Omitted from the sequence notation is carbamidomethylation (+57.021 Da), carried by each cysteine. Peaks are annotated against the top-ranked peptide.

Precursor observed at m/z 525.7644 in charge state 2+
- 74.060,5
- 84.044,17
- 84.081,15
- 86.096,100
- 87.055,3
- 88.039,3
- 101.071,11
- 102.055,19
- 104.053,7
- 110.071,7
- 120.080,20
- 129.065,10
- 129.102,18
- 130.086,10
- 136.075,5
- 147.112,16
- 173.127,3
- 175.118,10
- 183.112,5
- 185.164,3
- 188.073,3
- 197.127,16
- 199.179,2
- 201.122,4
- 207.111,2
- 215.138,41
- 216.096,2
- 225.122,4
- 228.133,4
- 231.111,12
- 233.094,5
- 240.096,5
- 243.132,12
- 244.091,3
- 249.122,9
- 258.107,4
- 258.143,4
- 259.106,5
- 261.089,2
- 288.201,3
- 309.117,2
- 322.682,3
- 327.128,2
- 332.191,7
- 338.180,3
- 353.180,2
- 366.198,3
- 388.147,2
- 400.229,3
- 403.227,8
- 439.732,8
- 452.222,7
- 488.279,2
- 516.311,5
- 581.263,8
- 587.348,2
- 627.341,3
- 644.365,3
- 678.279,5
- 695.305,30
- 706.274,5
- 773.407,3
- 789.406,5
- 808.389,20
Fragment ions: 86.10 -> L/I immonium | 215.14 -> a2 | 695.31 -> y5 | 808.39 -> y6 | 102.06 -> a1 | 84.04 -> E-H2O immonium | 243.13 -> b2 | 175.12 -> y1 | 581.26 -> y4 | 452.22 -> y3 | 678.28 -> y5-NH3 | 136.08 -> Y immonium | 225.12 -> b2-H2O | 228.13 -> internal-IN | 87.06 -> N immonium | 244.09 -> internal-NE | 338.18 -> y2 | 216.10 -> internal-NE-CO
Putative peptide: EIINENYR
Conf.: 99%
Modified residues: none | Elemental formula: C45H71N13O16 | Calculated monoisotopic mass: 1049.5142 Da | Intensity explained: 52% | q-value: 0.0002 | Organism: Sparus aurata | Observed mass: 1049.514 Da | Order not fixed by the main ion series: E1-I2

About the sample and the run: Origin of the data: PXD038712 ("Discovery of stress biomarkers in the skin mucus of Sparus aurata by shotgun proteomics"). Origin (species): Sparus aurata. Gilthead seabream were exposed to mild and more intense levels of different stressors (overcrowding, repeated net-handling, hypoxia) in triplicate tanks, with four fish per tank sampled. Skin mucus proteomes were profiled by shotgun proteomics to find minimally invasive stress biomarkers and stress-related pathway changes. The sample: material: skin mucus; treatment: hypoxia. Protease for the digest: trypsin. Instrument: Q Exactive.